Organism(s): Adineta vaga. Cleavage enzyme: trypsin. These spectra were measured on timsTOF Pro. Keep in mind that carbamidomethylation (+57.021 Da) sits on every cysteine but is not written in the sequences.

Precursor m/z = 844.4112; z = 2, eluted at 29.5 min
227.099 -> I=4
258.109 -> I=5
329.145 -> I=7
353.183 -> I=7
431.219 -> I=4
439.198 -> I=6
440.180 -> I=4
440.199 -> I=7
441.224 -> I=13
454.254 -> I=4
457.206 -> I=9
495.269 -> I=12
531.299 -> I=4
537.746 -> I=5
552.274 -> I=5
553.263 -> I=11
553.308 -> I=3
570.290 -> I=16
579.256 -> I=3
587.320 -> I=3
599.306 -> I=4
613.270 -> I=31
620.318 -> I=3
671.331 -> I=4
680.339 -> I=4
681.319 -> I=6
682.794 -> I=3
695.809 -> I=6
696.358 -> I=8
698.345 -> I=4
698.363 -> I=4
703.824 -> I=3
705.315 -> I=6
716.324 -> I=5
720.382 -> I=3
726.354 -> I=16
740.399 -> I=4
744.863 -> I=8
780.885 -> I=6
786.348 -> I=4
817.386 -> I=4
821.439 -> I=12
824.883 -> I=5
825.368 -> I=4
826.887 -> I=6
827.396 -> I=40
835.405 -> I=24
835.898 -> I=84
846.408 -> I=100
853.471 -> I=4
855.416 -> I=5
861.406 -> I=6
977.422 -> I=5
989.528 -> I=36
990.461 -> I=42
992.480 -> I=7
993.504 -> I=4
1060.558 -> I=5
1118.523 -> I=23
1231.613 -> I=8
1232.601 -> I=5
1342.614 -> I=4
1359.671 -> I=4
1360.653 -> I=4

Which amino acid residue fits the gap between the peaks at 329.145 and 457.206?
With a residue mass of 128.059, glutamine (Q) matches the gap of 128.061.

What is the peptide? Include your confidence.
#1 QAEQLQYTIGDHER [0.99]

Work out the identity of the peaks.
258.109: EQ internal, 329.145: b3+, 439.198: b4-H2O+, 440.180: b4-NH3+, 441.224: y3+, 457.206: b4+, 552.274: b5-H2O+, 553.263: b5-NH3+, 570.290: b5+, 613.270: y5+, 671.331: y11-H2O++, 680.339: y11++, 681.319: b6-NH3+, 698.345: b6+, 726.354: y6+, 744.863: y12++, 827.396: y7+, 835.405: p-H2O++, 835.898: p-NH3++, 861.406: b7+, 990.461: y8+, 1118.523: y9+, 1231.613: y10+, 1359.671: y11+

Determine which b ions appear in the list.
b3, b4, b5, b6 and b7.

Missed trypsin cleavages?
None.

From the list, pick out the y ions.
y3, y5, y6, y7, y8, y9, y10, y11 and y12.